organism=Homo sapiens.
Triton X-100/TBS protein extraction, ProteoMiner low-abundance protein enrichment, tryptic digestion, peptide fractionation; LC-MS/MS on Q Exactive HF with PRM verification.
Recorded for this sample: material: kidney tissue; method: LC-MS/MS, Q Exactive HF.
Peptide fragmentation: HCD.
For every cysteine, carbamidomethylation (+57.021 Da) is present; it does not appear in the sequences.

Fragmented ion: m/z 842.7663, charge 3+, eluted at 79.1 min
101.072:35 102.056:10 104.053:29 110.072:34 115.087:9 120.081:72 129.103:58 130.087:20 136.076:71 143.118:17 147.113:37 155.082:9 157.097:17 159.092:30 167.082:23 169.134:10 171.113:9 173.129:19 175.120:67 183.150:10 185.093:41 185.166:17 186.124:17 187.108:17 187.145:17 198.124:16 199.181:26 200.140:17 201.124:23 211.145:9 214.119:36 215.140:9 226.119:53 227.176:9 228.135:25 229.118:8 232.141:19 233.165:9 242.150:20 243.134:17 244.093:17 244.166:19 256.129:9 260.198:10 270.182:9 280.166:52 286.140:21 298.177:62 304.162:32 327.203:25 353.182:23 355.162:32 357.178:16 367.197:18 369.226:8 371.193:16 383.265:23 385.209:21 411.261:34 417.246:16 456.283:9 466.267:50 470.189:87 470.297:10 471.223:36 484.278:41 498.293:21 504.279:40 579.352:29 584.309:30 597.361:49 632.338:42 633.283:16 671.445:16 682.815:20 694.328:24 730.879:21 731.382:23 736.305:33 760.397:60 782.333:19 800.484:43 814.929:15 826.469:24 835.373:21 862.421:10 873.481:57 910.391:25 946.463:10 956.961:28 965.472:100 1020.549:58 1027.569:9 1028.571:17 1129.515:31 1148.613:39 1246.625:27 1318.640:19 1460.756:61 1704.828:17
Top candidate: VSPSIIPQEDPSQQFLQQSLER, confident, 99%
Modifications: none
Theoretical neutral mass: 2525.2762 Da
Precursor mass error: +0.4 ppm
Share of listed intensity explained: 47%
Protein: Integrator complex subunit 4 (INTS4, Q96HW7)
Position in protein: 599-620
Organism: Homo sapiens
Precursor neutral mass: 2525.277 Da
Order not shown by the fragments: V1-S2, P3-S4, P7-Q8, E9-D10, P11-Q13
Marked peaks: imm. Q 101.072; imm. E 102.056; imm. F 120.081; y1 175.120; b2 187.108; int PSI-H2O 280.166; int PSI 298.177; y2 304.162; b4-H2O 353.182; int PQE 355.162; b4 371.193; int SPSI 385.209; int PSII 411.261; y3 417.246; a5 456.283; b5-H2O 466.267; int PQED 470.189; b5 484.278; y4 504.279; b6-H2O 579.352; b6 597.361; y5 632.338; y12 2+ 730.879; y12 2+ iso1 731.382; y6 760.397; y7 873.481; y16-NH3 2+ 956.961; y16 2+ 965.472; y8 1020.549; y9 1148.613; y12 1460.756; y14 1704.828